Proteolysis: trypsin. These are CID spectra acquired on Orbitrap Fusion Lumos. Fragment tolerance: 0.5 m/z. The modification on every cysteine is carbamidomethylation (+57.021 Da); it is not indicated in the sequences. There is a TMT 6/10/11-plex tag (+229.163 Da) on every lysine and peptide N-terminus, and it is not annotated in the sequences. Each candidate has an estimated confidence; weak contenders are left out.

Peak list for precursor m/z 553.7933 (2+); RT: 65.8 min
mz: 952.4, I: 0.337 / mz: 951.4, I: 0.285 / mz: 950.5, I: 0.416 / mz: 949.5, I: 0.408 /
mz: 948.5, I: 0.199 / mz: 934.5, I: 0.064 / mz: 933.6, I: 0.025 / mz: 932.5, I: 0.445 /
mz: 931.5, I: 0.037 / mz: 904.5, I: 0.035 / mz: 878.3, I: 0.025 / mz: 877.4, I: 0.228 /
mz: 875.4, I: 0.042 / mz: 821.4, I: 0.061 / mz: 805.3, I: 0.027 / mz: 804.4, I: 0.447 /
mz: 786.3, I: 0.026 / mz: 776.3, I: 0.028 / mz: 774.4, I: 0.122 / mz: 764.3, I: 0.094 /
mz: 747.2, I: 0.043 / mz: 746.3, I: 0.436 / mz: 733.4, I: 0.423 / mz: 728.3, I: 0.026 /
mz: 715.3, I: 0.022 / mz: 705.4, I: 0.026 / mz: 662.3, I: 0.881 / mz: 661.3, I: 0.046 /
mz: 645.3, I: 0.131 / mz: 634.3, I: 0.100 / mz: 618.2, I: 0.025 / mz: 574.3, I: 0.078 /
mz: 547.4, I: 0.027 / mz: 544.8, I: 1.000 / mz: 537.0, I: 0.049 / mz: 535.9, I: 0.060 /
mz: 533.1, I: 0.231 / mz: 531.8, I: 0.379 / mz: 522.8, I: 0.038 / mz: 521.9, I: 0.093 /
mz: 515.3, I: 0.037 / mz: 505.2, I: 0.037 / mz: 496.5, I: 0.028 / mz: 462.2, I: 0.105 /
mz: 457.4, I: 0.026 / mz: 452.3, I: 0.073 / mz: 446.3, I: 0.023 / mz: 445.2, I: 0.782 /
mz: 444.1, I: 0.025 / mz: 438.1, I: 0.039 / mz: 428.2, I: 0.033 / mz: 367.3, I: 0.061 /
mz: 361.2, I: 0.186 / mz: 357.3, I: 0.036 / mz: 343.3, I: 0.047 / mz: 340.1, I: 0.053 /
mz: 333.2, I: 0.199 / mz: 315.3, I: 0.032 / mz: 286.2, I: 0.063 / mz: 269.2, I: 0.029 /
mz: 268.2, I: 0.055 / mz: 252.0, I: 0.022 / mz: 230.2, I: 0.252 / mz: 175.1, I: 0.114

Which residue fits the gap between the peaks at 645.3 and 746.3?
With a residue mass of 101.0, threonine (T) matches the gap of 101.0.

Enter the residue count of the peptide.
8 residues in total.

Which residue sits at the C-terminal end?
Arginine, i.e. R.

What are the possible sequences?
MTAEAAQR (99%)

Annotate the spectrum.
175.1 y1+; 286.2 y2-NH3+; 333.2 a1+; 361.2 b1+; 428.2 y4-NH3+; 444.1 b2-H2O+; 445.2 y4+; 446.3 y4+ M+1; 462.2 b2+; 505.2 a3+; 515.3 b3-H2O+; 544.8 precursor-H2O++; 574.3 y5+; 634.3 a4+; 645.3 y6+; 662.3 b4+; 715.3 b5-H2O+; 728.3 y7-H2O+; 733.4 b5+; 746.3 y7+; 747.2 y7+ M+1; 776.3 a6+; 786.3 b6-H2O+; 804.4 b6+; 805.3 b6+ M+1; 904.5 a7+; 932.5 b7+; 933.6 b7+ M+1

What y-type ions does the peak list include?
y1, y4, y5, y6 and y7.

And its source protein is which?
Acetyl-CoA acetyltransferase, mitochondrial (Acat1, P17764), residues 293 to 300.

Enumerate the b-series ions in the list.
b1, b2, b4, b5, b6 and b7.

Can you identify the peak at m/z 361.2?
You are looking at b1+ at m/z 361.2, which corresponds to the first residue (M), charge 1+.